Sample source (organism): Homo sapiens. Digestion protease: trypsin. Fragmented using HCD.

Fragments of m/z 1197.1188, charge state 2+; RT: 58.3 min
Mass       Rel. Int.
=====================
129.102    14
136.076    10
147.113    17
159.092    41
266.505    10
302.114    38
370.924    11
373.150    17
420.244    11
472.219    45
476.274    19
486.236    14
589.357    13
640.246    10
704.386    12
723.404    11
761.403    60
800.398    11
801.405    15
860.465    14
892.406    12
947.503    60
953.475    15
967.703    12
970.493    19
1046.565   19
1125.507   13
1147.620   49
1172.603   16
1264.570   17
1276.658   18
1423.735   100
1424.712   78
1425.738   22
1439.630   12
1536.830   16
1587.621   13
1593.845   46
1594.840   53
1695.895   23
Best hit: VAWDLNTGIFETVSVGDLTEVK
Match confidence: confident, 99%
Elemental formula: C108H169N25O36
Explained intensity: 71%
Protein: DDB1- and CUL4-associated factor 15 (DCAF15, Q66K64)
Location: 519-540
Order not shown by the fragments: V1-D4, L5-T7, T19-V21
Peaks accounted for: y1 147.113, y4 476.274, y5 589.357, y6 704.386, y7 761.403, y8 860.465, y9 947.503, y10 1046.565, y11 1147.620, y12 1276.658, y13 1423.735, y14 1536.830, y15 1593.845, b4 472.219, b7 800.398, b9 970.493, y1-H2O 129.102, b9-NH3 953.475, internal WD 302.114, internal AWD 373.150, internal AWDL 486.236, W immonium 159.092, y15 iso1 1594.840